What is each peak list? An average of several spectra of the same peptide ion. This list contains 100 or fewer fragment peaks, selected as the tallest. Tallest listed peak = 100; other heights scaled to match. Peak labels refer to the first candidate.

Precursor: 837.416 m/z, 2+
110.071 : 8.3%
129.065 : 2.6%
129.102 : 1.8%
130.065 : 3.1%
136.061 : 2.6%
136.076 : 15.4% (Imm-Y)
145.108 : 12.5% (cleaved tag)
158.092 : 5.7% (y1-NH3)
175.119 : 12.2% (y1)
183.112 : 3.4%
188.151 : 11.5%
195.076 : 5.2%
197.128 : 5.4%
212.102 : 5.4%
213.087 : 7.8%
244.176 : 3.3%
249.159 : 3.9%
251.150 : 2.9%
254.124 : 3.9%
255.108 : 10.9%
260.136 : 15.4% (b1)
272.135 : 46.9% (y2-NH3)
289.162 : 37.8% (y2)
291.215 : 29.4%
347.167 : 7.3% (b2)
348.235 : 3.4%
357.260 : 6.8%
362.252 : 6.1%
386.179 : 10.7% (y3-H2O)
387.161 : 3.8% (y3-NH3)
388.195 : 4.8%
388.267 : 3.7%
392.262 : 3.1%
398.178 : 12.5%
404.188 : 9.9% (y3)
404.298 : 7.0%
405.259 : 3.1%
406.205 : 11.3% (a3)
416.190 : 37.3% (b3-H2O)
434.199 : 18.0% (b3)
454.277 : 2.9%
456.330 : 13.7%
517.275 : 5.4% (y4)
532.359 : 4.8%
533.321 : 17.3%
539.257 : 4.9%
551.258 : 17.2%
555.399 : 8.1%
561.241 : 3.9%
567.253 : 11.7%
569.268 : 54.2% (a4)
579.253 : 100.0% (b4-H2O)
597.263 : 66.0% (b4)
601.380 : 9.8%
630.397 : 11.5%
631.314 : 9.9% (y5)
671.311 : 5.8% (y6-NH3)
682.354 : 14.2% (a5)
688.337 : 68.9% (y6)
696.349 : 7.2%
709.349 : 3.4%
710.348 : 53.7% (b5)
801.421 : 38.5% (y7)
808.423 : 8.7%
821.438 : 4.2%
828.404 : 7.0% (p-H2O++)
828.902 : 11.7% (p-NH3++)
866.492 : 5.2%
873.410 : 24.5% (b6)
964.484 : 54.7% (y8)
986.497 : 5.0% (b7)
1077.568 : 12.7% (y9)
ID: (+144.10)-DSSYIYIGNLDNR
Probability correct: 99%
Calculated mass: 1672.8178 Da

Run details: Sample source (organism): Plasmodium falciparum. Ion dissociation was performed by HCD.